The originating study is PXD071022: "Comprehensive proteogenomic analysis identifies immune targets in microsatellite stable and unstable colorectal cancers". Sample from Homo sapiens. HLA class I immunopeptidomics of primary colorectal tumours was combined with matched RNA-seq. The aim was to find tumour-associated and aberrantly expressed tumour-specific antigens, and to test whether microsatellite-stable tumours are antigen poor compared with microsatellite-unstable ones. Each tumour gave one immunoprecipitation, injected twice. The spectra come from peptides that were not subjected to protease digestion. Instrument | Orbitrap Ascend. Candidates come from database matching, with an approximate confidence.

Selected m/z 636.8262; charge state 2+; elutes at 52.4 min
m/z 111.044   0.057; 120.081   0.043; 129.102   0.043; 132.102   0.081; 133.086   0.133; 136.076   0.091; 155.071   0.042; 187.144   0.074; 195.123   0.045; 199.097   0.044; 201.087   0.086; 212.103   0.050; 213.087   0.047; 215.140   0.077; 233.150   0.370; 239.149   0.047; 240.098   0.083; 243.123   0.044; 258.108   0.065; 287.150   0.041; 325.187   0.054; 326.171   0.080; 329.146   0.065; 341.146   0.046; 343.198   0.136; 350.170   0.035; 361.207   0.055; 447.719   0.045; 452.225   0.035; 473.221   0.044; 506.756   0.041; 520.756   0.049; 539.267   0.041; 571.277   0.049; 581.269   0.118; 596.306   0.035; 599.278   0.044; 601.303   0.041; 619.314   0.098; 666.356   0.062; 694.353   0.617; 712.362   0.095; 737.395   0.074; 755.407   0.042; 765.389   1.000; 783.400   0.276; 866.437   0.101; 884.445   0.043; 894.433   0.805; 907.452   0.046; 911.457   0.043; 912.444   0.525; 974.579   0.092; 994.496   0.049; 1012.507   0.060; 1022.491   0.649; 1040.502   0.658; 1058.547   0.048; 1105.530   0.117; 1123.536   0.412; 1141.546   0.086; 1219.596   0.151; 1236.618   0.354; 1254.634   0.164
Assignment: EPSRELAEQTL
Confidence: near certain, 99%
Close rivals: none
Formula: C53H89N15O21; Theoretical neutral mass: 1271.6357 Da; Error: +1.7 ppm; Backbone bonds with an ion: 6 of 10; Protein: ATP-dependent RNA helicase DDX1 (DDX1, Q92499); Taxon: Homo sapiens; Neutral mass: 1271.638 Da
Annotated peaks: y1 at 132.10 | y2 at 233.15 | y3 at 361.21 | b5 at 599.28 | b6 at 712.36 | b7 at 783.40 | b8 at 912.44 | b9 at 1040.50 | b9++ at 520.76 | b10 at 1141.55 | b10++ at 571.28 | y2-H2O at 215.14 | y3-H2O at 343.20 | y4-NH3 at 473.22 | b4-H2O at 452.23 | b5-H2O at 581.27 | b6-H2O at 694.35 | b7-H2O at 765.39 | b8-H2O at 894.43 | b8-H2O++ at 447.72 | b9-H2O at 1022.49 | b10-H2O at 1123.54 | a7 at 755.41 | a8 at 884.45 | a9 at 1012.51 | int AE at 201.09 | int EQ-H2O at 240.10 | int EQ at 258.11 | int AEQ at 329.15